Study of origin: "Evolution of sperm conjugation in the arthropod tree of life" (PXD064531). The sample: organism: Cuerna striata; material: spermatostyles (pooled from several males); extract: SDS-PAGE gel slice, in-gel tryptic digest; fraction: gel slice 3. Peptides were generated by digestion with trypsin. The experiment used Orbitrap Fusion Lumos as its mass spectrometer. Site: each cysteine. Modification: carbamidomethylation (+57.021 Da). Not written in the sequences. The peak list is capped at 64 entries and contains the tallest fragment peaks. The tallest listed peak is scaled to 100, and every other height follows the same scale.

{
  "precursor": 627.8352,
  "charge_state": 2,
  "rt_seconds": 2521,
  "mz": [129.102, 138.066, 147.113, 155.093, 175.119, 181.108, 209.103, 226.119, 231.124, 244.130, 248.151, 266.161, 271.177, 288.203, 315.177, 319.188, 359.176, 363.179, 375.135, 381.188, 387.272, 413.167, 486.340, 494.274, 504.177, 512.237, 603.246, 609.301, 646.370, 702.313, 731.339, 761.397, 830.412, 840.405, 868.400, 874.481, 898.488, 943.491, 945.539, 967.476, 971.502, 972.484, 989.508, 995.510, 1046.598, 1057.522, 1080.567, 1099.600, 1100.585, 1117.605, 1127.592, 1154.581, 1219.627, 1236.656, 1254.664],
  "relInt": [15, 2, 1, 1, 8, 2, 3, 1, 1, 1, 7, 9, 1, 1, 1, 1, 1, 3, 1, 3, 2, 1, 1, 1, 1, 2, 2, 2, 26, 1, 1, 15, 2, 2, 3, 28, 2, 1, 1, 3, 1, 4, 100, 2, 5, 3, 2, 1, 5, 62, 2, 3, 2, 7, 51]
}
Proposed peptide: HKDIDCVVIR
Estimated confidence: 0.99
Precursor mass error: +0.6 ppm
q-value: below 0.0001
Source protein: Isocitrate dehydrogenase [NAD] subunit, mitochondrial (g.29266, A0A1B6FXP9)
Position in protein: 152-161
Neutral mass: 1253.656 Da
Order taken from the database: none
Fragment matches: 989.508 (y8), 1117.605 (y9), 1254.664 (precursor), 874.481 (y7), 646.370 (y5), 761.397 (y6), 266.161 (b2), 175.119 (y1), 248.151 (b2-H2O), 1100.585 (y9-NH3), 972.484 (y8-NH3), 363.179 (b3-H2O), 868.400 (b7), 381.188 (b3), 967.476 (b8), 840.405 (a7), 609.301 (b5), 387.272 (y3), 288.203 (y2), 504.177 (int DIDC), 271.177 (y2-NH3), 486.340 (y4), 1099.600 (y9-H2O), 375.135 (int DCV), 315.177 (y5-NH3 2+), 359.176 (int CVV), 244.130 (int KD), 494.274 (b4), 971.502 (y8-H2O)